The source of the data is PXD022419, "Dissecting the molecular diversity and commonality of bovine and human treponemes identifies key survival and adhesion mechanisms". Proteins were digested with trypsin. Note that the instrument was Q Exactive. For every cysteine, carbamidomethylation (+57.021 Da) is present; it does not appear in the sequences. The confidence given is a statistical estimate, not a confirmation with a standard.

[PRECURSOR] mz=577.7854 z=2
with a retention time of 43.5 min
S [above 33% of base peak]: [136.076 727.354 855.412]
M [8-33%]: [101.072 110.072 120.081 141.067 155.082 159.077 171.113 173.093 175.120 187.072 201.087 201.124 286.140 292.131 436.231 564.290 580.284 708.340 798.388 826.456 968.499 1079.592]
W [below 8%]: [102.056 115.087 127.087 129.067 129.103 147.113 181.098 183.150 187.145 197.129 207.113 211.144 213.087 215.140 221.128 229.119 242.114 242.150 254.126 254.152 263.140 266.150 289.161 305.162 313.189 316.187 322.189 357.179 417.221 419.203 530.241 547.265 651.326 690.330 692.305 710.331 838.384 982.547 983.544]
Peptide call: ADLGAYQNRF, 0.99
Modifications: none; Chemical formula: C51H75N15O16; Matched intensity: 61%; Bonds covered: 7 of 9; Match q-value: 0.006; Neutral mass: 1153.556 Da; Cleavage: one end was not made by the enzyme
Peak identities: 855.41 = y7 | 727.35 = y5 | 136.08 = Y immonium | 798.39 = y6 | 564.29 = y4 | 120.08 = F immonium | 201.12 = internal-DL-28 | 187.07 = b2 | 159.08 = a2 | 436.23 = y3 | 968.50 = y8 | 171.11 = internal-LG | 292.13 = internal-YQ | 101.07 = Q immonium | 286.14 = internal-DLG | 419.20 = y3-17 | 838.38 = y7-17 | 357.18 = b4 | 242.15 = internal-LGA | 547.27 = y4-17 | 129.07 = internal-GA | 322.19 = y2 | 229.12 = internal-DL | 710.33 = y5-17 | 305.16 = y2-17